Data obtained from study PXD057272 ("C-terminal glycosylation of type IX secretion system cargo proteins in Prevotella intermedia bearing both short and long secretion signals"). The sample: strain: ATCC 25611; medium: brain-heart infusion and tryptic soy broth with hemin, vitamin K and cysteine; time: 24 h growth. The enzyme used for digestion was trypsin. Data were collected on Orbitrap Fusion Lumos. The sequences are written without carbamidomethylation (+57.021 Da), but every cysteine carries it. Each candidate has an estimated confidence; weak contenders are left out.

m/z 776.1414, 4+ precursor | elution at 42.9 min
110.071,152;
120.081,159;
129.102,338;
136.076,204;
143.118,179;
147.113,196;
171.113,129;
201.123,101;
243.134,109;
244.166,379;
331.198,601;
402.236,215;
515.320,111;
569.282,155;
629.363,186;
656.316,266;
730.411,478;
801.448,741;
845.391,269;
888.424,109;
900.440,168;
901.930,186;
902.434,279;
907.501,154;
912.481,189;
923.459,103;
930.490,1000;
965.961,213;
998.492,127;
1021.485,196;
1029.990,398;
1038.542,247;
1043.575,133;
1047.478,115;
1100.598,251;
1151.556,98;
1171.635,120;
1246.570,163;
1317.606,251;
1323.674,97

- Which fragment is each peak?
  147.113 = y1 +K | 244.166 = y2 +P | 331.198 = y3 +S | 402.236 = y4 +A | 515.320 = y5 +I | 629.363 = y6 +N | 730.411 = y7 +T | 801.448 = y8 +A | 930.490 = y9 +E | 1043.575 = y10 +I | 1100.598 = y11 +G | 1171.635 = y12 +A | 569.282 = b6 | 656.316 = b7 +S | 900.440 = b9 +PF | 1047.478 = b10 +M(ox) | 1246.570 = b12 +QA | 1317.606 = b13 +A | 845.391 = b16²⁺ +KDE | 901.930 = b17²⁺ +L | 965.961 = b18²⁺ +Q | 1029.990 = b20²⁺ +AG | 912.481 = y9-H2O | 1021.485 = b20-NH3²⁺ | 129.102 = a2 | 143.118 = internal GI-CO | 171.113 = internal GI | 243.134 = internal EL | 110.071 = immonium H | 120.081 = immonium F | 902.434 = b17²⁺ M+1

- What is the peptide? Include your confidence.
  VGGAFHSPFM(ox)QAAKDELQAGIEATNIASPK
Reliability: almost certain, 99%

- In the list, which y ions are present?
  y1, y2, y3, y4, y5, y6, y7, y8, y9, y10, y11 and y12.